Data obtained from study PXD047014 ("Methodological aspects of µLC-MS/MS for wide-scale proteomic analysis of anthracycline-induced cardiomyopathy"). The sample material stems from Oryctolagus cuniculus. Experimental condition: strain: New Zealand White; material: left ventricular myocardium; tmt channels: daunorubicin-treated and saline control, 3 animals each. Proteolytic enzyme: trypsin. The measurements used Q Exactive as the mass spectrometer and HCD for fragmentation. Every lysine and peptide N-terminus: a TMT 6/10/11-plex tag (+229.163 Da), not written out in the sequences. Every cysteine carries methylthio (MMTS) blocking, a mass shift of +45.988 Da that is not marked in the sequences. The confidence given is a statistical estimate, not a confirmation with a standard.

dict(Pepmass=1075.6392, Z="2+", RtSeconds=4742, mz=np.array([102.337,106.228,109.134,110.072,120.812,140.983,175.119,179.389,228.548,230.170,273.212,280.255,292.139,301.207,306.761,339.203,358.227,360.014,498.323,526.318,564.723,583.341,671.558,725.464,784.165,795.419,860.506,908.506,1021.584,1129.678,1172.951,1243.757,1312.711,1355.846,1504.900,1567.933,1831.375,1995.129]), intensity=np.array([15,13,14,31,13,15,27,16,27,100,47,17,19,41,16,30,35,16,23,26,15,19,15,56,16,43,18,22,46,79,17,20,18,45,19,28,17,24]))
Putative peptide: AGPAGPDLLPGHIPIQVIR, 99%
Source protein: BAG cochaperone 3 (BAG3, G1T1S7); Location: 556-574; Observed mass: 2149.264 Da; Order taken from the database: P3-A4, P6-D7, P10-H12, P14-I18
Ion assignments:
intact tag	230.170
y10	1129.678
y6	725.464
a1	273.212
b9	1021.584
y12	1355.846
b7	795.419
b1	301.207
b2	358.227
imm(H)	110.072
internal-PIQ	339.203
y14	1567.933
y1	175.119
b4	526.318
a4	498.323
b8	908.506
b5	583.341
internal-PGH	292.139
b12	1312.711